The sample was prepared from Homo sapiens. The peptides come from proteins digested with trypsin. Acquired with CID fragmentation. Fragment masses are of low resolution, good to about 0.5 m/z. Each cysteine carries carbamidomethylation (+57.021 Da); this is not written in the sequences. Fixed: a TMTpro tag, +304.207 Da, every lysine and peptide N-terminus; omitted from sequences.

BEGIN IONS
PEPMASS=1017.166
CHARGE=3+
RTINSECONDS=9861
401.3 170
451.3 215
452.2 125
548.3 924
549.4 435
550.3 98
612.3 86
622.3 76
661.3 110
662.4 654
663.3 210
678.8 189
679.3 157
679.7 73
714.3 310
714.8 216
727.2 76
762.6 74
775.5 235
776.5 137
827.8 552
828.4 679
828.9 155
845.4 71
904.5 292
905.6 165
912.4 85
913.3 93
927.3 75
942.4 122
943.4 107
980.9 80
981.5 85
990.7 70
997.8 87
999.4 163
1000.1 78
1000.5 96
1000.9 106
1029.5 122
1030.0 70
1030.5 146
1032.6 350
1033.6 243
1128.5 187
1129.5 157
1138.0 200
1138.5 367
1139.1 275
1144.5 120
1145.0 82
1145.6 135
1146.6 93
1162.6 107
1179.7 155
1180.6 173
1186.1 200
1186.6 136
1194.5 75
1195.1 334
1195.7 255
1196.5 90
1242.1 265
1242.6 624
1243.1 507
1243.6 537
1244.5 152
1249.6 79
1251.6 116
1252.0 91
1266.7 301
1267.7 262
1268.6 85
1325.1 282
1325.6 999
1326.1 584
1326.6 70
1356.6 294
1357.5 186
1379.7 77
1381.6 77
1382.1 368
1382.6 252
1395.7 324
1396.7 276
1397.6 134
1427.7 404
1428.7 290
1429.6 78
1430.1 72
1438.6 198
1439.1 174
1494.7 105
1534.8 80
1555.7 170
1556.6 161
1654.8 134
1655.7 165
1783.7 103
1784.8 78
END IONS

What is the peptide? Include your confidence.
FCDSQDADLAQVESFQELNFLLR (very high)

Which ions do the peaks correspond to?
401.3 = y3; 548.3 = y4; 662.4 = y5; 775.5 = y6; 904.5 = y7; 1032.6 = y8; 1179.7 = y9; 1266.7 = y10; 1395.7 = y11; 1494.7 = y12; 612.3 = b2; 727.2 = b3; 942.4 = b5; 1128.5 = b7; 622.3 = b8 2+; 1356.6 = b9; 1427.7 = b10; 714.3 = b10 2+; 1555.7 = b11; 1654.8 = b12; 828.4 = b12 2+; 1783.7 = b13; 1138.0 = b17 2+; 1195.1 = b18 2+; 1251.6 = b19 2+; 1325.6 = b20 2+; 1382.1 = b21 2+; 1438.6 = b22 2+; 1249.6 = y10-NH3; 1242.6 = b19-H2O 2+; 549.4 = y4 M+1; 663.3 = y5 M+1; 776.5 = y6 M+1; 905.6 = y7 M+1; 1033.6 = y8 M+1; 1129.5 = b7 M+1; 1267.7 = y10 M+1; 1357.5 = b9 M+1; 1396.7 = y11 M+1; 1428.7 = b10 M+1; 1556.6 = b11 M+1; 1655.7 = b12 M+1; 1784.8 = b13 M+1